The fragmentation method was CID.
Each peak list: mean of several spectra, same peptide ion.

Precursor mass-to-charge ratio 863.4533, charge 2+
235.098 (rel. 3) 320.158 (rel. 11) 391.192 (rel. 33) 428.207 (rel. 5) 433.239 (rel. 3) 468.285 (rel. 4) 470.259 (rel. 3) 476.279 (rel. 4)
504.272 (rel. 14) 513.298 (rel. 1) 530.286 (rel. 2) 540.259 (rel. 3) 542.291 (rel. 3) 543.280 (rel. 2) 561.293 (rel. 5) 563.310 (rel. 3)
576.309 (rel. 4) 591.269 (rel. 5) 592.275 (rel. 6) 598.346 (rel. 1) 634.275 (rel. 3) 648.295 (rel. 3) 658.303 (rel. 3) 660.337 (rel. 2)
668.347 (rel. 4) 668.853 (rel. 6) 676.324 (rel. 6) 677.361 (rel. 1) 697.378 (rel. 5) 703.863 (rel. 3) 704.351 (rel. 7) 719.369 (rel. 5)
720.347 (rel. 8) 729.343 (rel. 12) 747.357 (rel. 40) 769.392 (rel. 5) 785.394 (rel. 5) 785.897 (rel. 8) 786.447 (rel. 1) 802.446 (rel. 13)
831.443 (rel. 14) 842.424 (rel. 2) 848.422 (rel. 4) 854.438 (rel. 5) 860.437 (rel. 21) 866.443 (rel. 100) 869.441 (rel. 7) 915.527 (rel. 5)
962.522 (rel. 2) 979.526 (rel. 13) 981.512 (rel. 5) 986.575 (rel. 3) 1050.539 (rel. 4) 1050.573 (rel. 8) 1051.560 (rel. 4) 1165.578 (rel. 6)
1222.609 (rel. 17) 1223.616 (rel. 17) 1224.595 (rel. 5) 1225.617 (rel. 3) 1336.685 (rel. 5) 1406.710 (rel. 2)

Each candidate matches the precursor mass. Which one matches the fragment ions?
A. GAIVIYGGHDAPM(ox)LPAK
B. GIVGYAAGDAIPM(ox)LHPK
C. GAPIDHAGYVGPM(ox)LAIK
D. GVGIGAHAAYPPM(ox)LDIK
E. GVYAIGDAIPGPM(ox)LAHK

It is E, GVYAIGDAIPGPM(ox)LAHK. Tally of matched b and y ions: 1 for A, 2 for B, 4 for C, 2 for D and 18 for E.

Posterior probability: 99%
Annotated peaks: 468.285 is y(4), 769.392 is y(7) +GPM(ox), 866.443 is y(8) +P, 979.526 is y(9) +I, 1050.573 is y(10) +A, 1165.578 is y(11) +D, 1222.609 is y(12) +G, 668.347 is y(13)^2+ +I, 1406.710 is y(14) +A, 703.863 is y(14)^2+, 785.394 is y(15)^2+ +Y, 320.158 is b(3) +GVY, 391.192 is b(4) +A, 504.272 is b(5) +I, 561.293 is b(6) +G, 676.324 is b(7) +D, 747.357 is b(8) +A, 860.437 is b(9) +I, 802.446 is y(8)-CH4SO, 915.527 is y(9)-CH4SO, 986.575 is y(10)-CH4SO, 543.280 is b(6)-H2O, 658.303 is b(7)-H2O, 729.343 is b(8)-H2O, 842.424 is b(9)-H2O, 476.279 is a(5), 719.369 is a(8), 831.443 is parent-CH4SO^2+, 854.438 is parent-H2O^2+, 668.853 is y(13)^2+ isotope, 785.897 is y(15)^2+ isotope, 1051.560 is y(10) isotope, 1223.616 is y(12) isotope